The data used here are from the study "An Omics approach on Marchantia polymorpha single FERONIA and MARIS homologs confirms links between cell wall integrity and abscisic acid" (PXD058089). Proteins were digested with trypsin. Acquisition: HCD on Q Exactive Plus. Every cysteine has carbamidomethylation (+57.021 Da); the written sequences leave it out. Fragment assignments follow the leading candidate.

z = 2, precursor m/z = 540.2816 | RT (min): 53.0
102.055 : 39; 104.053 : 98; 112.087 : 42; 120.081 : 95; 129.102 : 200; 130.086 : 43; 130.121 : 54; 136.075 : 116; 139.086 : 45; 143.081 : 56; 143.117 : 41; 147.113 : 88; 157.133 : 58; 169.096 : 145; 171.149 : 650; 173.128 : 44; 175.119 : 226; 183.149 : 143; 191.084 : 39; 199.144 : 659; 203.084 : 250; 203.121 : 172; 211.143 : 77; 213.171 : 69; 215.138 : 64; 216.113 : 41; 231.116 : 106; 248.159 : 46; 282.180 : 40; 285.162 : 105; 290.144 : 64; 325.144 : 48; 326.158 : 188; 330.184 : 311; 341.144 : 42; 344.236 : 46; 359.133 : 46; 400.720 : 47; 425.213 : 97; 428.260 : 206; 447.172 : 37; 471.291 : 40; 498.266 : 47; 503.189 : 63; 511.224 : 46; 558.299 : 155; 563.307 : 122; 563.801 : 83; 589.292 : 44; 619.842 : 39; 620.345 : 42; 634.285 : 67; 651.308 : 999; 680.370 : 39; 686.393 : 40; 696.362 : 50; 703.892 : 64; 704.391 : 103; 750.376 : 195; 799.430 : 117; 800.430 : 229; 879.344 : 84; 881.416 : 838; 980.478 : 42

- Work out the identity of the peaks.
  102.055 (E immonium), 104.053 (M immonium), 112.087 (R-NH3 immonium), 136.075 (Y immonium), 171.149 (a2+), 175.119 (y1+), 199.144 (b2+), 203.121 (internal-VM-CO), 231.116 (internal-VM), 326.158 (y5++), 330.184 (b3+), 425.213 (y3+), 634.285 (y5-NH3+), 651.308 (y5+), 750.376 (y6+), 881.416 (y7+), 980.478 (y8+)

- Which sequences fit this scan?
  VVMVPESYR
Reliability: 0.99
Other candidates: nothing close

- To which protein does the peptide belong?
  Nudix hydrolase domain-containing protein (AXG93_4324s1400, A0A176W185), residues 447 to 455.

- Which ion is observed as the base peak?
  It is y5+ at m/z 651.308: the last 5 residues (PESYR), charge 1+.